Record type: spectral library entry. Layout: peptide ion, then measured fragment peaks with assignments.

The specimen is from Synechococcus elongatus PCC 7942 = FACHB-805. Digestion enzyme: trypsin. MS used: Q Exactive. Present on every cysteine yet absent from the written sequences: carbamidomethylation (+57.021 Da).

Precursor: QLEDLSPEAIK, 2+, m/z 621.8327
<mz>101.071</mz><i>18</i> "a1"
<mz>102.055</mz><i>43</i> "Imm-E"
<mz>120.081</mz><i>22</i>
<mz>129.066</mz><i>24</i>
<mz>129.102</mz><i>36</i> "y1-H2O"
<mz>130.086</mz><i>26</i> "y1-NH3"
<mz>136.076</mz><i>16</i>
<mz>141.066</mz><i>13</i>
<mz>147.113</mz><i>45</i> "y1"
<mz>175.119</mz><i>12</i>
<mz>187.108</mz><i>13</i>
<mz>196.144</mz><i>41</i>
<mz>197.128</mz><i>100</i>
<mz>201.123</mz><i>12</i> "int LS"
<mz>203.121</mz><i>12</i>
<mz>214.155</mz><i>57</i> "a2"
<mz>224.139</mz><i>20</i> "b2-H2O"
<mz>225.123</mz><i>29</i> "b2-NH3"
<mz>227.066</mz><i>12</i> "int ED-H2O"
<mz>227.103</mz><i>31</i> "int PE"
<mz>242.150</mz><i>16</i> "b2"
<mz>245.077</mz><i>27</i> "int ED"
<mz>260.197</mz><i>18</i> "y2"
<mz>298.139</mz><i>48</i> "int PEA"
<mz>314.134</mz><i>15</i> "int SPE"
<mz>331.234</mz><i>20</i> "y3"
<mz>354.166</mz><i>15</i> "b3-NH3"
<mz>383.229</mz><i>13</i>
<mz>385.171</mz><i>21</i> "int SPEA"
<mz>411.224</mz><i>12</i> "int PEAI"
<mz>468.208</mz><i>14</i> "b4-H2O"
<mz>469.191</mz><i>12</i> "b4-NH3"
<mz>498.257</mz><i>11</i>
<mz>557.329</mz><i>58</i> "y5"
<mz>644.360</mz><i>40</i> "y6"
<mz>757.445</mz><i>17</i> "y7"
<mz>872.468</mz><i>19</i> "y8"
<mz>894.419</mz><i>15</i> "b8-H2O"
<mz>965.453</mz><i>15</i> "b9-H2O"
<mz>1001.514</mz><i>23</i> "y9"
ID confidence: near certain, 99%

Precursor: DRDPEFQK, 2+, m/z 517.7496
<mz>101.071</mz><i>32</i> "Imm-Q"
<mz>102.055</mz><i>11</i> "Imm-E"
<mz>120.081</mz><i>100</i> "Imm-F"
<mz>129.102</mz><i>78</i> "y1-H2O"
<mz>130.086</mz><i>37</i> "y1-NH3"
<mz>147.113</mz><i>30</i> "y1"
<mz>165.102</mz><i>11</i>
<mz>213.087</mz><i>5</i> "int DP"
<mz>213.123</mz><i>6</i>
<mz>227.103</mz><i>11</i> "int PE"
<mz>239.150</mz><i>6</i>
<mz>240.134</mz><i>12</i>
<mz>255.108</mz><i>14</i> "b2-NH3"
<mz>257.160</mz><i>13</i> "y2-H2O"
<mz>258.145</mz><i>31</i> "y2-NH3"
<mz>272.135</mz><i>15</i> "b2"
<mz>275.171</mz><i>6</i> "y2"
<mz>276.134</mz><i>6</i> "int FQ"
<mz>290.145</mz><i>6</i>
<mz>315.178</mz><i>12</i>
<mz>370.135</mz><i>6</i> "b3-NH3"
<mz>374.170</mz><i>5</i> "int PEF"
<mz>387.162</mz><i>61</i> "b3"
<mz>387.199</mz><i>8</i>
<mz>422.239</mz><i>9</i> "y3"
<mz>460.235</mz><i>5</i> "y7++"
<mz>484.215</mz><i>9</i> "b4"
<mz>498.230</mz><i>7</i> "int RDPE"
<mz>509.233</mz><i>5</i> "parent-NH3++"
<mz>585.263</mz><i>18</i> "a5"
<mz>596.229</mz><i>4</i> "b5-NH3"
<mz>613.257</mz><i>80</i> "b5"
<mz>631.307</mz><i>4</i> "y5-NH3"
<mz>648.334</mz><i>9</i> "y5"
<mz>732.330</mz><i>27</i> "a6"
<mz>760.325</mz><i>33</i> "b6"
<mz>777.351</mz><i>8</i>
<mz>860.388</mz><i>11</i> "a7"
<mz>888.384</mz><i>13</i> "b7"
<mz>889.375</mz><i>8</i>
ID confidence: near certain, 99%

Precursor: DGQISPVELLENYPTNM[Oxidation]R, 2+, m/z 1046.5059
<mz>101.071</mz><i>75</i> "Imm-Q"
<mz>145.061</mz><i>11</i> "a2"
<mz>169.133</mz><i>33</i>
<mz>172.071</mz><i>14</i>
<mz>173.056</mz><i>41</i> "b2"
<mz>175.119</mz><i>20</i> "y1"
<mz>186.087</mz><i>17</i>
<mz>190.082</mz><i>38</i>
<mz>197.128</mz><i>33</i>
<mz>201.123</mz><i>14</i>
<mz>225.050</mz><i>11</i>
<mz>258.108</mz><i>16</i>
<mz>283.103</mz><i>26</i> "b3-H2O"
<mz>288.203</mz><i>17</i>
<mz>301.114</mz><i>100</i> "b3"
<mz>326.170</mz><i>36</i> "int PVE"
<mz>343.125</mz><i>13</i>
<mz>388.146</mz><i>13</i>
<mz>413.202</mz><i>16</i> "int SPVE"
<mz>414.198</mz><i>16</i> "b4"
<mz>439.255</mz><i>27</i> "int PVEL"
<mz>501.230</mz><i>15</i> "b5"
<mz>526.288</mz><i>13</i>
<mz>570.299</mz><i>62</i> "y5-CH4SO"
<mz>634.297</mz><i>52</i> "y5"
<mz>733.362</mz><i>18</i> "y6-CH4SO"
<mz>797.359</mz><i>15</i> "y6"
<mz>847.405</mz><i>27</i> "y7-CH4SO"
<mz>911.403</mz><i>14</i> "y7"
<mz>976.447</mz><i>30</i> "y8-CH4SO"
<mz>1040.444</mz><i>24</i> "y8"
<mz>1089.529</mz><i>26</i> "y9-CH4SO"
<mz>1153.530</mz><i>15</i> "y9"
<mz>1202.615</mz><i>24</i> "y10-CH4SO"
<mz>1331.655</mz><i>19</i> "y11-CH4SO"
<mz>1395.655</mz><i>11</i> "y11"
<mz>1527.779</mz><i>64</i> "y13-CH4SO"
<mz>1591.777</mz><i>23</i> "y13"
<mz>1614.807</mz><i>32</i> "y14-CH4SO"
<mz>1678.799</mz><i>11</i> "y14"
ID confidence: near certain, 99%